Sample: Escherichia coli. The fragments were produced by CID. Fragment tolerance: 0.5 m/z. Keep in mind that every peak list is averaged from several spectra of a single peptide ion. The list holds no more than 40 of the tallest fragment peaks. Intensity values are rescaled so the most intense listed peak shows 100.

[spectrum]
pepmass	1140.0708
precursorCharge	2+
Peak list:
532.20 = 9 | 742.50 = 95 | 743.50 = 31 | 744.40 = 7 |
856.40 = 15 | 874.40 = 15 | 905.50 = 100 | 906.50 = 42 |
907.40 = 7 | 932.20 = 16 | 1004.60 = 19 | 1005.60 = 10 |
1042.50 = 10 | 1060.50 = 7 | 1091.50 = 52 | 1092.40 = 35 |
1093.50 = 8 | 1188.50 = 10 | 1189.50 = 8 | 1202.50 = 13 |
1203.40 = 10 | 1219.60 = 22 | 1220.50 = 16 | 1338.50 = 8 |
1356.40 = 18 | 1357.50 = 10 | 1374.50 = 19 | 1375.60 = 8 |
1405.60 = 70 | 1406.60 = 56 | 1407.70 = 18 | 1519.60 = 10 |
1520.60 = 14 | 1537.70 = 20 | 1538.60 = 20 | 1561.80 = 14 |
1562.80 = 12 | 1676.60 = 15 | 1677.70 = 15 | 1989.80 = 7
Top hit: TLSDWDGVWQSVYPLLQSGK
Reliability: 99%
Theoretical neutral mass: 2278.1270 Da
Matched intensity: 94%
Protein: Metal-binding protein ZinT (zinT, P76344)
Stretches of unproven order: T1-D4, G7-V8, P14-L15, L16-K20
Marked peaks:
y5: 532.20
y7: 742.50
y8: 905.50
y9: 1004.60
y10: 1091.50
y11: 1219.60
y12: 1405.60
y14: 1561.80
y15: 1676.60
y16 2+: 932.20
b8: 874.40
b9: 1060.50
b10: 1188.50
b12: 1374.50
b13: 1537.70
y11-NH3: 1202.50
b8-H2O: 856.40
b9-H2O: 1042.50
b12-H2O: 1356.40
b13-H2O: 1519.60
b13-NH3: 1520.60
y7 isotope: 743.50
y8 isotope: 906.50
y9 isotope: 1005.60
y10 isotope: 1092.40
b10 isotope: 1189.50
y11-NH3 isotope: 1203.40
y11 isotope: 1220.50
b12-H2O isotope: 1357.50
b12 isotope: 1375.60
y12 isotope: 1406.60
b13 isotope: 1538.60
y14 isotope: 1562.80
y15 isotope: 1677.70